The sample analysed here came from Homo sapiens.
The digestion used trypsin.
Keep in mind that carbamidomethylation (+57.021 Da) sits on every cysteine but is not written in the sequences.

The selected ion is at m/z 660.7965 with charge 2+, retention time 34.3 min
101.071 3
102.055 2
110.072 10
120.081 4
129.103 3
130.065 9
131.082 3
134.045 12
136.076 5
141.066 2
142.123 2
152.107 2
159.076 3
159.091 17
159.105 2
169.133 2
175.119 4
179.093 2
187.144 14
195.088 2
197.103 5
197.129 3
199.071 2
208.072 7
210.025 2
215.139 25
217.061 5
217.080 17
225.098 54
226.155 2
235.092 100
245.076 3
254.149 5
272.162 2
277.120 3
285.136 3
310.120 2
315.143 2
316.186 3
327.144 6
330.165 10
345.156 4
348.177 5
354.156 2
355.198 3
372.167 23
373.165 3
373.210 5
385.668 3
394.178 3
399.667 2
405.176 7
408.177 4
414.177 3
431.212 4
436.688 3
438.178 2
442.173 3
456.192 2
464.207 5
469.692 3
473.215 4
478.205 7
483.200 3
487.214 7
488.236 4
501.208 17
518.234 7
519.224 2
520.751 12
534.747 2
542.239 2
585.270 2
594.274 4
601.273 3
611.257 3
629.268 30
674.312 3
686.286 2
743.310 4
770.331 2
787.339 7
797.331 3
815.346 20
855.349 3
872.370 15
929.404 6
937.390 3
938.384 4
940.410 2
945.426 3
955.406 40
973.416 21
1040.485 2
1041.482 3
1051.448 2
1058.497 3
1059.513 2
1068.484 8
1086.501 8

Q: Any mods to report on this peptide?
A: No, none to report.

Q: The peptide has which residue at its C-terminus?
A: D, aspartate.

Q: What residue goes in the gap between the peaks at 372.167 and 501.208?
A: gap=129.041; residue=glutamate (E); residue mass=129.043

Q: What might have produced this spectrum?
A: SHFEQWGTLTD
Confidence in the match: 99%

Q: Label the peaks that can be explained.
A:
101.071  immonium Q
102.055  immonium E
110.072  immonium H
120.081  immonium F
131.082  internal-GT-CO
134.045  y1
141.066  internal-GT-H2O
159.076  internal-GT
159.091  immonium W
187.144  internal-TL-CO
197.103  a2
197.129  internal-TL-H2O
215.139  internal-TL
217.080  y2-H2O
225.098  b2
235.092  y2
254.149  internal-GTL-H2O
272.162  internal-GTL
277.120  internal-FE
285.136  internal-HF
315.143  internal-QW
316.186  internal-TLT
327.144  internal-WGT-H2O
330.165  y3-H2O
345.156  internal-WGT
348.177  y3
354.156  b3-H2O
372.167  b3
373.210  internal-GTLT
399.667  b6-NH3++
405.176  internal-FEQ
408.177  b6++
414.177  internal-HFE
431.212  y4-H2O
436.688  b7++
473.215  a4
478.205  b8-H2O++
483.200  b4-H2O
487.214  b8++
488.236  y5-H2O
501.208  b4
534.747  b9-H2O++
542.239  internal-HFEQ
585.270  b10-H2O++
594.274  b10++
601.273  a5
611.257  b5-H2O
629.268  b5
674.312  y6-H2O
797.331  b6-H2O
815.346  b6
855.349  b7-NH3
872.370  b7
945.426  a8
955.406  b8-H2O
973.416  b8
1068.484  b9-H2O
1086.501  b9

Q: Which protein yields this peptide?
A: Heterogeneous nuclear ribonucleoprotein A1 (HNRNPA1, P09651), residues 32 to 42; it is shared, with other genes numbering 2.